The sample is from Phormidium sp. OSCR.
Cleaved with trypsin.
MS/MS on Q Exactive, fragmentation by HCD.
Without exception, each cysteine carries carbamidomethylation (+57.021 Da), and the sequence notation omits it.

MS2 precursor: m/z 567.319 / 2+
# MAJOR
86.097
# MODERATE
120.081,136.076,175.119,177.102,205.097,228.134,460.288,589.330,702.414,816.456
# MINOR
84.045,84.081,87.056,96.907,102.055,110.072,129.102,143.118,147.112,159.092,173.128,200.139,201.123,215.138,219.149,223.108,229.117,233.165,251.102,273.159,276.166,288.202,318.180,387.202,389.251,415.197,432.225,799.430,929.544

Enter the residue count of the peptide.
10 amino acid residues.

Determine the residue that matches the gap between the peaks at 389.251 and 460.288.
Measured gap 71.037 versus residue mass 71.037: a match to alanine (A).

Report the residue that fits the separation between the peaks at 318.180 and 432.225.
For a gap of 114.045, the match is asparagine (N), with residue mass 114.043.

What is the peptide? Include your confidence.
GFINLEALTR, confident

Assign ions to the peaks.
Imm-E-H2O = 84.045, Imm-L/I = 86.097, Imm-N = 87.056, Imm-E = 102.055, Imm-F = 120.081, y1 = 175.119, a2 = 177.102, internal-IN-CO = 200.139, b2 = 205.097, internal-LT = 215.138, internal-IN = 228.134, y2 = 276.166, b3 = 318.180, y3 = 389.251, b4-NH3 = 415.197, b4 = 432.225, y4 = 460.288, y5 = 589.330, y6 = 702.414, y7-NH3 = 799.430, y7 = 816.456, y8 = 929.544